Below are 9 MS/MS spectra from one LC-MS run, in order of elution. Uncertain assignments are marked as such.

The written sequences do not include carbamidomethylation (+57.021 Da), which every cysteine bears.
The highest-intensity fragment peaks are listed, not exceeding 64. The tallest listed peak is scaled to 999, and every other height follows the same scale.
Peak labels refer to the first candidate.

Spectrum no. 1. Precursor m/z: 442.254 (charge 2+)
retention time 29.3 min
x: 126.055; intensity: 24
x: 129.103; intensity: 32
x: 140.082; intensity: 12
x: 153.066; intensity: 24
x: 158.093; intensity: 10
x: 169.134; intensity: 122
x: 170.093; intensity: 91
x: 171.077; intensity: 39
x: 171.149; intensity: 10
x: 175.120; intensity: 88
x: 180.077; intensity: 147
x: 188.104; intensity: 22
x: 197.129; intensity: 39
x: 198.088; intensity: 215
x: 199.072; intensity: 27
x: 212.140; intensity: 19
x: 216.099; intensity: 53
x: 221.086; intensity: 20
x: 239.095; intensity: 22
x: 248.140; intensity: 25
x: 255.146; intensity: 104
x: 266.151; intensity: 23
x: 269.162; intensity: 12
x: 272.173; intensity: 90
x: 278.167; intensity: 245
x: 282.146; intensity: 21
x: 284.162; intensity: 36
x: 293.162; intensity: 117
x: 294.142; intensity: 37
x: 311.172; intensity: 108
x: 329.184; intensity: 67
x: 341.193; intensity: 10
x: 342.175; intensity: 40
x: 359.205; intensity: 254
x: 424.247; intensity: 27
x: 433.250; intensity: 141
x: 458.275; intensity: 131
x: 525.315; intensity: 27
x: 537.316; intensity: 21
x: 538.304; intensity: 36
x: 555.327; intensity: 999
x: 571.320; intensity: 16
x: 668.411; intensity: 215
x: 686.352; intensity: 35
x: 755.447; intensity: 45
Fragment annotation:
- y1-NH3, 158.093
- PV-CO internal, 169.134
- y1, 175.120
- a2, 188.104
- PV internal, 197.129
- b2-H2O, 198.088
- b2-NH3, 199.072
- b2, 216.099
- y2-NH3, 255.146
- PVS-H2O internal, 266.151
- y5-H2O^2, 269.162
- y2, 272.173
- y5^2, 278.167
- PVS internal, 284.162
- b3-H2O, 311.172
- b3, 329.184
- y3-H2O, 341.193
- y3-NH3, 342.175
- y3, 359.205
- prec-H2O^2, 433.250
- y4, 458.275
- y5-H2O, 537.316
- y5-NH3, 538.304
- y5, 555.327
- y6, 668.411
- y7, 755.447
Possible sequences:
* QSLPVSPR	0.99
Modified residues: none | Chemical formula: C38H66N12O12 | Order not shown by the fragments: none

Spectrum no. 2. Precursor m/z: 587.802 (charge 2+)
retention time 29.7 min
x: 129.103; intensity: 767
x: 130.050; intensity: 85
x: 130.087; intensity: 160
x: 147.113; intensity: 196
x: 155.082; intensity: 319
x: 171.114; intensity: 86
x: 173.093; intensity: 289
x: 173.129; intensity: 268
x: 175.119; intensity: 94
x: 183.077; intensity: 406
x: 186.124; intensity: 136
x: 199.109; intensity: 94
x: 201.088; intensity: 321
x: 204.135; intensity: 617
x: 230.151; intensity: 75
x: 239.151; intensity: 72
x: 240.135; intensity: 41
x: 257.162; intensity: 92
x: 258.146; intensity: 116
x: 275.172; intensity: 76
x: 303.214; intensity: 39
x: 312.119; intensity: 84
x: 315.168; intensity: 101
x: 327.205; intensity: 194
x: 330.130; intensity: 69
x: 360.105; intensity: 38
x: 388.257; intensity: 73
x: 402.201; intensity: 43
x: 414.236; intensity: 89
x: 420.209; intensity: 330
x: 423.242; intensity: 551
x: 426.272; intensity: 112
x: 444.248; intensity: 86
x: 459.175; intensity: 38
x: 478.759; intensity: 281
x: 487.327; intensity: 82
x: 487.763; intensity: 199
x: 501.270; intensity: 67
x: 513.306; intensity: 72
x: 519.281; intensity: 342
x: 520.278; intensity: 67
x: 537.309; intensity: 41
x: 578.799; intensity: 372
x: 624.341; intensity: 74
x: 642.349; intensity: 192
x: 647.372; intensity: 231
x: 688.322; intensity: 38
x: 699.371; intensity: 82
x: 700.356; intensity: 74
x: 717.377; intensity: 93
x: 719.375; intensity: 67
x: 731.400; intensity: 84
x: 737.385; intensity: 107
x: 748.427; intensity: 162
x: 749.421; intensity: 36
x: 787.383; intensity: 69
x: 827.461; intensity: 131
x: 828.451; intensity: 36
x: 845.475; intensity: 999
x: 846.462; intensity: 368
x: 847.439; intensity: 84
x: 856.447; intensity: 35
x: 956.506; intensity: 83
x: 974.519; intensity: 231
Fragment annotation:
- y1-H2O, 129.103
- y1-NH3, 130.087
- y1, 147.113
- PT-CO internal, 171.114
- a2, 173.093
- b2-H2O, 183.077
- y2-H2O, 186.124
- PT internal, 199.109
- b2, 201.088
- y2, 204.135
- TK internal, 230.151
- b3-H2O, 312.119
- y3-H2O, 315.168
- PTK internal, 327.205
- b3, 330.130
- y4-H2O, 402.201
- y8-H2O^2, 414.236
- y4, 420.209
- y8^2, 423.242
- PTKV internal, 426.272
- KVSE internal, 444.248
- y9-H2O^2, 478.759
- y9^2, 487.763
- y5-H2O, 501.270
- PTKVS internal, 513.306
- y5, 519.281
- prec-H2O^2, 578.799
- PTKVSE internal, 642.349
- y6, 647.372
- y7-NH3, 731.400
- b7-H2O, 737.385
- y7, 748.427
- y8-H2O, 827.461
- y8-NH3, 828.451
- y8, 845.475
- y9-H2O, 956.506
- y9, 974.519
Possible sequences:
* EAEPTKVSEGK	0.99
Modified residues: none | Chemical formula: C49H83N13O20 | Species: Homo sapiens | Order not shown by the fragments: E1-A2, S8-E9

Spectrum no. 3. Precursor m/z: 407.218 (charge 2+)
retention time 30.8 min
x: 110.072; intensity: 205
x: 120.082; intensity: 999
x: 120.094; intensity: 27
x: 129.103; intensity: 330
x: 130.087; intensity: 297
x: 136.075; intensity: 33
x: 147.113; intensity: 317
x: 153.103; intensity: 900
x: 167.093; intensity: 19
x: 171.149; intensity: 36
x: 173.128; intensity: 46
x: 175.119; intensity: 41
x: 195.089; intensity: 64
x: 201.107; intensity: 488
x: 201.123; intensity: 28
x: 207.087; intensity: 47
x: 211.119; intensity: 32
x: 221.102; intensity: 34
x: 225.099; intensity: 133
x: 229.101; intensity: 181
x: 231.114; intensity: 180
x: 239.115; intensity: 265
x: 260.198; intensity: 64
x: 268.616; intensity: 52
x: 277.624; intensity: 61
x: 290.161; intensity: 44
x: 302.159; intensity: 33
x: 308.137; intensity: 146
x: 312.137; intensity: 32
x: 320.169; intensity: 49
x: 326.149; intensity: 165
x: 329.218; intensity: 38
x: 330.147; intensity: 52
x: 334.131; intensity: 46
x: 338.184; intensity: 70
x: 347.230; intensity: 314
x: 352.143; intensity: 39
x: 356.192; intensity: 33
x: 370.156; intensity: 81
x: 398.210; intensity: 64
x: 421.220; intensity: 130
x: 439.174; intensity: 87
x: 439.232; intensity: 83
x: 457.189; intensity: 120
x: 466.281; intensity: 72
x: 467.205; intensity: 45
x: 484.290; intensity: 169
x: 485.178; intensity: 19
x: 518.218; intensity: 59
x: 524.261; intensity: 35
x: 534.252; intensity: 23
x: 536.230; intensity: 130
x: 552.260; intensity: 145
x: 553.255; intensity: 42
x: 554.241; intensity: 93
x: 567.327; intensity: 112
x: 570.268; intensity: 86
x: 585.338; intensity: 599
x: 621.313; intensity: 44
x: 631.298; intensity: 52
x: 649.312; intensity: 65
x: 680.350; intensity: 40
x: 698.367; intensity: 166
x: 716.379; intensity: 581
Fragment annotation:
- immonium H, 110.072
- y1-H2O, 129.103
- y1-NH3, 130.087
- y1, 147.113
- SL-CO internal, 173.128
- a2, 201.107
- SL internal, 201.123
- HS-H2O internal, 207.087
- TH-CO internal, 211.119
- TH-H2O internal, 221.102
- HS internal, 225.099
- b2, 229.101
- TH internal, 239.115
- y2, 260.198
- b5-H2O^2, 268.616
- b5^2, 277.624
- THS-H2O internal, 308.137
- b3-H2O, 312.137
- THS internal, 326.149
- y3-H2O, 329.218
- b3, 330.147
- HSL internal, 338.184
- y3, 347.230
- MTH-H2O internal, 352.143
- MTH internal, 370.156
- prec-H2O^2, 398.210
- THSL internal, 439.232
- MTHS internal, 457.189
- y4-H2O, 466.281
- b4, 467.205
- y4, 484.290
- b5-H2O, 536.230
- b5, 554.241
- y5-H2O, 567.327
- y5, 585.338
- b6-H2O, 649.312
- y6-H2O, 698.367
- y6, 716.379
Possible sequences:
* PMTHSLK	0.99
Modified residues: none | Chemical formula: C35H60N10O10S | Species: Homo sapiens | Order not shown by the fragments: none

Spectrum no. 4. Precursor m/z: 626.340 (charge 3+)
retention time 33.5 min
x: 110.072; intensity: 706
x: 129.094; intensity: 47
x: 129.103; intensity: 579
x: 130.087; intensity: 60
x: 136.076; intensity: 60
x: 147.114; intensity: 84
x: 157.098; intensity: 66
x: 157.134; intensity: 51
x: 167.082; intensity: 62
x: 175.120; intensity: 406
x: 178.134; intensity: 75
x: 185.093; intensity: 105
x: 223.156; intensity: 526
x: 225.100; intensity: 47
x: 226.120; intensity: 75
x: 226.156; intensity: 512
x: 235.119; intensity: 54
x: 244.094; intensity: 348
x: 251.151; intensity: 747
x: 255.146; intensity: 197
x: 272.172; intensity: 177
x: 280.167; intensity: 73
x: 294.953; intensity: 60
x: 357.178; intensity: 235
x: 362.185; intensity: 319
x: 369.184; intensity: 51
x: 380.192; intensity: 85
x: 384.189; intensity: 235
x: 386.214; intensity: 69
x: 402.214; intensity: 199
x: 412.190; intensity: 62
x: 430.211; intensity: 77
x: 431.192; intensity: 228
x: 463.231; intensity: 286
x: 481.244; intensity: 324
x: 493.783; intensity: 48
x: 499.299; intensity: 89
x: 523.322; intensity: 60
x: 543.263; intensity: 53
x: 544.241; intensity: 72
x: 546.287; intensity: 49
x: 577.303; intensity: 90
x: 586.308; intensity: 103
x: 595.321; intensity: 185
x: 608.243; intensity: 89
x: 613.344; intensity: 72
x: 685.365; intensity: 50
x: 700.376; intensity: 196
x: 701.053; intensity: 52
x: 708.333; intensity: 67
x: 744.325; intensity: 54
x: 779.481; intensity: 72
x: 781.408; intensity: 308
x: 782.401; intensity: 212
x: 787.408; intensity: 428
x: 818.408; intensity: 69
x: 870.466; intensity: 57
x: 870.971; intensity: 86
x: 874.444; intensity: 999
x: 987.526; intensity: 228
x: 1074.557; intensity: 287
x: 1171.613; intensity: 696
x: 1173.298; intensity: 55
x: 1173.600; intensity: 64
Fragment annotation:
- immonium H, 110.072
- PS-CO internal, 157.098
- PS-H2O internal, 167.082
- y1, 175.120
- PS internal, 185.093
- a2, 223.156
- PK internal, 226.156
- b2, 251.151
- y2-NH3, 255.146
- y2, 272.172
- b3-H2O, 362.185
- y3-NH3, 369.184
- b3, 380.192
- y3, 386.214
- b4-H2O, 463.231
- b4, 481.244
- y4, 499.299
- PKPSI internal, 523.322
- y11-H2O^2, 577.303
- y11^2, 586.308
- y5, 613.344
- y6, 700.376
- y7, 787.408
- y16^2, 870.466
- y16^2 M+1, 870.971
- y8, 874.444
- y9, 987.526
- y10, 1074.557
- y11, 1171.613
Possible sequences:
* HLETPKPSISSSNLNPR	0.90
Modified residues: none | Chemical formula: C80H133N25O27 | Order not shown by the fragments: P5-K6

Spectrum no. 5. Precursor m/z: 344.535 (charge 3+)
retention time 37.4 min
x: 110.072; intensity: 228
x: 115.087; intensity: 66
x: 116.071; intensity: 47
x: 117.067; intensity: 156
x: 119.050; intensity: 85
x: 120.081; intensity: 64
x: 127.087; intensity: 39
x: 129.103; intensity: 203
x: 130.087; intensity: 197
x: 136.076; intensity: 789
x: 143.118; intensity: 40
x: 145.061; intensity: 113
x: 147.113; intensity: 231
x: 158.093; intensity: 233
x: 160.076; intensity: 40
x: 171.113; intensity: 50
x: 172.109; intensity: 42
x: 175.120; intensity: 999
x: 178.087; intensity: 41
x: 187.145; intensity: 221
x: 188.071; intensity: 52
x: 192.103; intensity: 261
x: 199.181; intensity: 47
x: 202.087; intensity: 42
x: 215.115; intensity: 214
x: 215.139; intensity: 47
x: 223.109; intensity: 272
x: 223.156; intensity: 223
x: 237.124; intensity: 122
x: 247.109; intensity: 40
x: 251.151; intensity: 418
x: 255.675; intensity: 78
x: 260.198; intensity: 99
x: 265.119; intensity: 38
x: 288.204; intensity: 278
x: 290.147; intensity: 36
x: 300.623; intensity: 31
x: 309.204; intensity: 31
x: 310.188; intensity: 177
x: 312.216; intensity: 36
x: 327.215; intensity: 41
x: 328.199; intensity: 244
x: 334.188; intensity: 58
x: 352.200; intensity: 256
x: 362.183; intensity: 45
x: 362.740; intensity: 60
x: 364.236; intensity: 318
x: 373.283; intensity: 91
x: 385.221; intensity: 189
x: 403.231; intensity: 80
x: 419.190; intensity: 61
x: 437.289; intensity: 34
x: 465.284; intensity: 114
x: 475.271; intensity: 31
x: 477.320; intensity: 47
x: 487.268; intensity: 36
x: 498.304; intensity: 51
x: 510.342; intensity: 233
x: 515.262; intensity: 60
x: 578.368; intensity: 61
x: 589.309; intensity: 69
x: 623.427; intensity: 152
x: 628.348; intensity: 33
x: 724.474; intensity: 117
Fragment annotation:
- immonium H, 110.072
- a1, 117.067
- y1-H2O, 129.103
- y1-NH3, 130.087
- immonium Y, 136.076
- b1, 145.061
- y1, 147.113
- y3^2, 187.145
- y4^2, 255.675
- y2, 260.198
- y5^2, 312.216
- TLH-H2O internal, 334.188
- TLH internal, 352.200
- y6^2, 362.740
- LHI internal, 364.236
- y3, 373.283
- TLHI internal, 465.284
- LHII internal, 477.320
- y4, 510.342
- YTLH internal, 515.262
- y5, 623.427
- y6, 724.474
Possible sequences:
* (+43.01)-TYTLHIIK	0.99
Modified residues: carbamylation on the N-terminus | Chemical formula: C48H78N12O13 | Species: Homo sapiens | Order not shown by the fragments: none

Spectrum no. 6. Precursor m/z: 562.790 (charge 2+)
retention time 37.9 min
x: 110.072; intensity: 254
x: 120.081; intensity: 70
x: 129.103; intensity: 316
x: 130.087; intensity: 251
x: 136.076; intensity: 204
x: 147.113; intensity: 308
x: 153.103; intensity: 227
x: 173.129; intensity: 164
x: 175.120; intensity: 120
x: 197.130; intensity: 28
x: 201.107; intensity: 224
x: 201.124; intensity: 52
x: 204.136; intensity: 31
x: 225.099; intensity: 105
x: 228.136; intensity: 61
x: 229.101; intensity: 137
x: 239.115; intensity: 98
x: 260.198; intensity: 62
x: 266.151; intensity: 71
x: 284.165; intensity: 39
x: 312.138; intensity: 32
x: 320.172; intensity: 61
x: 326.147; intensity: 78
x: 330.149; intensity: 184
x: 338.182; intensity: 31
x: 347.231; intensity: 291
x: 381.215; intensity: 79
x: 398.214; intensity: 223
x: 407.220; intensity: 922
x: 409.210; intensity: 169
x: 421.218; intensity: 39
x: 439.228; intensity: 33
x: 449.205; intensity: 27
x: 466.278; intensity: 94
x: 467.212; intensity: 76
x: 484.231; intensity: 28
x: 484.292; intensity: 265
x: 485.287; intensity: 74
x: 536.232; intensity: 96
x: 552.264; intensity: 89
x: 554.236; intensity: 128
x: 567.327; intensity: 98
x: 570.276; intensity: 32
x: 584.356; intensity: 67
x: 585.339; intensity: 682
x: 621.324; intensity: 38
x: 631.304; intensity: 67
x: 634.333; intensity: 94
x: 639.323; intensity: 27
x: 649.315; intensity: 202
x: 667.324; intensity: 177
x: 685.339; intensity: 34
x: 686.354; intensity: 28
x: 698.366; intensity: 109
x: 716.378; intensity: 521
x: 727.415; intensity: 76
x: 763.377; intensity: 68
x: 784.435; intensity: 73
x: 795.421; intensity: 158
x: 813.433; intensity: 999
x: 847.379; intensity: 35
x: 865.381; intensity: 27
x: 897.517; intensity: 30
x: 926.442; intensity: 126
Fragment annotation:
- immonium H, 110.072
- y1-H2O, 129.103
- y1-NH3, 130.087
- y1, 147.113
- SL-CO internal, 173.129
- PM-CO internal, 201.107
- SL internal, 201.124
- HS internal, 225.099
- PM internal, 229.101
- TH internal, 239.115
- y2, 260.198
- a3, 284.165
- PMT-H2O internal, 312.138
- HSL-H2O internal, 320.172
- THS internal, 326.147
- PMT internal, 330.149
- HSL internal, 338.182
- y3, 347.231
- a4, 381.215
- y7-H2O^2, 398.214
- y7^2, 407.220
- b4, 409.210
- y4-H2O, 466.278
- PMTH internal, 467.212
- y4, 484.292
- y5-H2O, 567.327
- y5, 585.339
- PMTHSL internal, 667.324
- y6-H2O, 698.366
- y6, 716.378
- y7-H2O, 795.421
- y7, 813.433
- b8-H2O, 847.379
Possible sequences:
* (-17.03)-QSLPMTHSLK	0.90
Modified residues: cyclisation to pyroglutamate on the N-terminus | Chemical formula: C49H81N13O15S | Species: Homo sapiens | Order not shown by the fragments: Q1-L3

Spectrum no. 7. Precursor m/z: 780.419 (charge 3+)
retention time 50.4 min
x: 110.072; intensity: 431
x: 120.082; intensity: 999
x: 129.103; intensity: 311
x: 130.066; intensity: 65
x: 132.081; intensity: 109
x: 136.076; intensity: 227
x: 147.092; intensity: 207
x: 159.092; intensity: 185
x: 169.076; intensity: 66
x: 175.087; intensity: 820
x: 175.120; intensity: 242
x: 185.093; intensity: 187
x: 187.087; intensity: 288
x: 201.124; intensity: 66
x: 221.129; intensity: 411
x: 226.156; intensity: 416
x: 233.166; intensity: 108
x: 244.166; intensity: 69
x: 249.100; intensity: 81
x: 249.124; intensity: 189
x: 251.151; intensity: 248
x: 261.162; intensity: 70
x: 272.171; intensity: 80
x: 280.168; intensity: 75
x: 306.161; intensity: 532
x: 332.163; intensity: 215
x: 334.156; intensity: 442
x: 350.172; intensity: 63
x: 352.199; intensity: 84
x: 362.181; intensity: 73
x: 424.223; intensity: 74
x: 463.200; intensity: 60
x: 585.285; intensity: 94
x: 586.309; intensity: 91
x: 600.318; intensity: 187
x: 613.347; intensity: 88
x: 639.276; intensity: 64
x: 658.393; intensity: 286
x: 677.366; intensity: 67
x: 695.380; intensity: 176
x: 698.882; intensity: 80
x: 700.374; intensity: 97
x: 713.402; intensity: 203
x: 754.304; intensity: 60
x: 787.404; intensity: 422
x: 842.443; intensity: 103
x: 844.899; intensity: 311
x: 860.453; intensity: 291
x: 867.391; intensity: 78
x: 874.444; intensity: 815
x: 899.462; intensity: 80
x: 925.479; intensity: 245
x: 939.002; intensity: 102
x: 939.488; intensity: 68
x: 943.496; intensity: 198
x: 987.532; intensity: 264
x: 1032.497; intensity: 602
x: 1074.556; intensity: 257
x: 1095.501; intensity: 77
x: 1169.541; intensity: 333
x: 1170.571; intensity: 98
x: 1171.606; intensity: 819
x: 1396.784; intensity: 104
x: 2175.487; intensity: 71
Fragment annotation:
- immonium H, 110.072
- immonium F, 120.082
- y1, 175.120
- PS internal, 185.093
- SI internal, 201.124
- a2, 221.129
- PK internal, 226.156
- b2, 249.124
- LH internal, 251.151
- y2, 272.171
- b3-H2O, 332.163
- b3, 350.172
- TLH internal, 352.199
- y11^2, 586.309
- b5, 600.318
- y5, 613.347
- b6-H2O, 695.380
- y13^2, 698.882
- y6, 700.374
- b6, 713.402
- y7, 787.404
- b7, 842.443
- y8, 874.444
- b8-H2O, 925.479
- y17^2, 939.002
- b8, 943.496
- y9, 987.532
- y10, 1074.556
- y11, 1171.606
Possible sequences:
* TFTLHLETPKPSISSSNLNPR	0.99
Modified residues: none | Chemical formula: C103H167N29O33 | Order not shown by the fragments: T1-F2, P9-K10, N17-N19

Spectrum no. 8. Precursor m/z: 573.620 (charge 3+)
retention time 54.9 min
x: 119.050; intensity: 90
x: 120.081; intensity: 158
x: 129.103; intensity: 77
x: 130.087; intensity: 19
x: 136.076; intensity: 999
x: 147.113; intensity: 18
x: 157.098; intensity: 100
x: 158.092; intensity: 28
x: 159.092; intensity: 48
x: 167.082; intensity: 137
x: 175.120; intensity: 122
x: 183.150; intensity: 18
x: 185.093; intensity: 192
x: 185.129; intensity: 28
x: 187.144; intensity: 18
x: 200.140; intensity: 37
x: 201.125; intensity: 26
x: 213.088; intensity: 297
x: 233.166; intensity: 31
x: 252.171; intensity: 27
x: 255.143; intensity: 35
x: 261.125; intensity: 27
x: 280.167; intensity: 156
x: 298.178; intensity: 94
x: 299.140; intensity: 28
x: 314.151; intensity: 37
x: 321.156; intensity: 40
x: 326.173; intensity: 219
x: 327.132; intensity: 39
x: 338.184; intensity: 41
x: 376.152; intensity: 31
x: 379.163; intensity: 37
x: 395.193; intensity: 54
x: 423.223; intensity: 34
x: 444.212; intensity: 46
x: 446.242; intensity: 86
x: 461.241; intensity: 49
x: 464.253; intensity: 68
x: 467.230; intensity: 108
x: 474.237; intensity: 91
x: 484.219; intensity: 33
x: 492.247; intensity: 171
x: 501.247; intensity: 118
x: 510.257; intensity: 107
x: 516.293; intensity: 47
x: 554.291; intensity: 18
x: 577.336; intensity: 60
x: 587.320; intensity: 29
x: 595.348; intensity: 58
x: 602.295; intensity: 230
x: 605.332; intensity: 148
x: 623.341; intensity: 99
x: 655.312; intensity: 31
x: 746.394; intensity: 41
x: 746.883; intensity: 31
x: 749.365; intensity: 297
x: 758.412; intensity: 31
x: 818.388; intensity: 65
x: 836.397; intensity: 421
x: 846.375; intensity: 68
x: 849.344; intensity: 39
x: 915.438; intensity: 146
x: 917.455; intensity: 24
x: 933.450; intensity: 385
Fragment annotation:
- immonium F, 120.081
- immonium Y, 136.076
- y1-NH3, 158.092
- y1, 175.120
- a2, 185.093
- SI internal, 201.125
- b2, 213.088
- YP internal, 261.125
- a3, 298.178
- YY-CO internal, 299.140
- y2-NH3, 321.156
- b3, 326.173
- YY internal, 327.132
- y2, 338.184
- b4, 423.223
- PSIY internal, 461.241
- y7^2, 467.230
- y3-NH3, 484.219
- b5-H2O, 492.247
- y3, 501.247
- b5, 510.257
- a6, 595.348
- y4, 602.295
- b6-H2O, 605.332
- b6, 623.341
- y5, 749.365
- y6-H2O, 818.388
- y6, 836.397
- y7-H2O, 915.438
- y7, 933.450
Possible sequences:
* PDLPSIYPSFTYYR	0.99
Modified residues: none | Chemical formula: C83H115N17O23 | Order not shown by the fragments: P1-D2

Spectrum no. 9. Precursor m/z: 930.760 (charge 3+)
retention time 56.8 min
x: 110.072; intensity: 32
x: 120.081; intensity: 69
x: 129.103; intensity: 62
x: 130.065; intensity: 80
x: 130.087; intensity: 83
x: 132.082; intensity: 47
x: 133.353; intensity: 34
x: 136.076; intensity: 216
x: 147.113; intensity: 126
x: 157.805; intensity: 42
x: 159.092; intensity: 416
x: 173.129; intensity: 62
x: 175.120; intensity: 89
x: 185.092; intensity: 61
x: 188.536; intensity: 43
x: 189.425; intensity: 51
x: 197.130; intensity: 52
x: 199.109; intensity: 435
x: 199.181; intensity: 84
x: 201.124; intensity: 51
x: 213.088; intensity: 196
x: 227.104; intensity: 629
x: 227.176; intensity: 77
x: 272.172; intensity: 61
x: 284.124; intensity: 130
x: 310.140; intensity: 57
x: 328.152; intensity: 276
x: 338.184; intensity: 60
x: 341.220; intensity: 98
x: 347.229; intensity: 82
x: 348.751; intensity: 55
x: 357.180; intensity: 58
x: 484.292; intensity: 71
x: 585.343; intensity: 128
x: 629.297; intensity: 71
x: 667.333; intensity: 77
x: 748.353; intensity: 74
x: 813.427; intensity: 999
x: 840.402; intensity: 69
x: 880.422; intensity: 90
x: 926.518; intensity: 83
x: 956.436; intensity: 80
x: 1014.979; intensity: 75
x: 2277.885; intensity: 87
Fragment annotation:
- immonium H, 110.072
- y1-H2O, 129.103
- y1-NH3, 130.087
- immonium Y, 136.076
- y1, 147.113
- immonium W, 159.092
- SL-CO internal, 173.129
- PD-CO internal, 185.092
- a2, 199.109
- SL internal, 201.124
- PD internal, 213.088
- b2, 227.104
- PDA internal, 284.124
- b3-H2O, 310.140
- b3, 328.152
- HSL internal, 338.184
- y3, 347.229
- y4, 484.292
- y5, 585.343
- y7, 813.427
- y8, 926.518
- b9-H2O, 956.436
Possible sequences:
* PETPDASYLWWMN(+0.98)GQSLPMTHSLK	0.65
* PETPDASYLWWMNGQSLPMTHSLK picked at isotope +1	0.15
* PETPDASYLWWMNGQ(+0.98)SLPMTHSLK	0.10
Species: Homo sapiens

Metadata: The sample comes from Homo sapiens. Method used for fragmentation: HCD.